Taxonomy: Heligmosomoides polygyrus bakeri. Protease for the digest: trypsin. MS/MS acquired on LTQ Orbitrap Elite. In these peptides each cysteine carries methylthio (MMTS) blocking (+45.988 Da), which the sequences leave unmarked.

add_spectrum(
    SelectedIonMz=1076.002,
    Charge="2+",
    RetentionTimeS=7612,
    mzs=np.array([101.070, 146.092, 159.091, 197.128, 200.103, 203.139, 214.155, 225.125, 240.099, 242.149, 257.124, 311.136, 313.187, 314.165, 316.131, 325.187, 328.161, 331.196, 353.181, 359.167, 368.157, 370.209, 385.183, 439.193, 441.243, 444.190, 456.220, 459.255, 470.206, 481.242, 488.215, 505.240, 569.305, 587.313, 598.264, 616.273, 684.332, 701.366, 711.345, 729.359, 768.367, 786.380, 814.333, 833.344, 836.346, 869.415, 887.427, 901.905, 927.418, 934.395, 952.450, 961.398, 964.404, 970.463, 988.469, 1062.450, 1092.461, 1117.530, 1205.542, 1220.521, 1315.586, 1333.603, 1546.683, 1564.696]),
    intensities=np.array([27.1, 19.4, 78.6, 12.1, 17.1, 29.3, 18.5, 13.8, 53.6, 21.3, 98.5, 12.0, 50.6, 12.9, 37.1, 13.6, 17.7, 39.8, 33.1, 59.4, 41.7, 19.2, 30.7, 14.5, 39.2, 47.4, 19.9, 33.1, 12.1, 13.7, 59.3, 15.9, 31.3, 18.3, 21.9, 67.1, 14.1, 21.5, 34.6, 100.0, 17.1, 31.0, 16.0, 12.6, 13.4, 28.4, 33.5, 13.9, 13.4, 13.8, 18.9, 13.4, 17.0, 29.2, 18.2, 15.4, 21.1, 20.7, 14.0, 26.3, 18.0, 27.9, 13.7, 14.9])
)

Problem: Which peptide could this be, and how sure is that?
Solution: TAWEQLGTTFNDEAQQQLA, firm

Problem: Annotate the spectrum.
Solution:
m/z 101.070: imm(Q)
m/z 159.091: imm(W)
m/z 200.103: internal-AQ
m/z 203.139: y2
m/z 214.155: internal-QL-28
m/z 242.149: internal-QL
m/z 257.124: internal-QQ
m/z 313.187: y3-18
m/z 316.131: internal-WE
m/z 328.161: internal-AQQ
m/z 331.196: y3
m/z 359.167: b3
m/z 370.209: internal-QQL
m/z 385.183: internal-QQQ
m/z 441.243: y4-18
m/z 444.190: internal-WEQ
m/z 456.220: internal-AQQQ
m/z 459.255: y4
m/z 470.206: b4-18
m/z 488.215: b4
m/z 587.313: y5
m/z 598.264: b5-18
m/z 616.273: b5
m/z 701.366: a6
m/z 711.345: b6-18
m/z 729.359: b6
m/z 768.367: b7-18
m/z 786.380: b7
m/z 869.415: b8-18
m/z 887.427: b8
m/z 970.463: b9-18
m/z 988.469: b9
m/z 1117.530: b10-18
m/z 1546.683: b14-18
m/z 1564.696: b14

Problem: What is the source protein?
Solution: GLOBIN domain-containing protein (HPBE_LOCUS8958, A0A183FNA3), residues 151 to 169.

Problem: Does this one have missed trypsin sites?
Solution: Count: 0.

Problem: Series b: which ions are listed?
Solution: b3, b4, b5, b6, b7, b8, b9 and b14.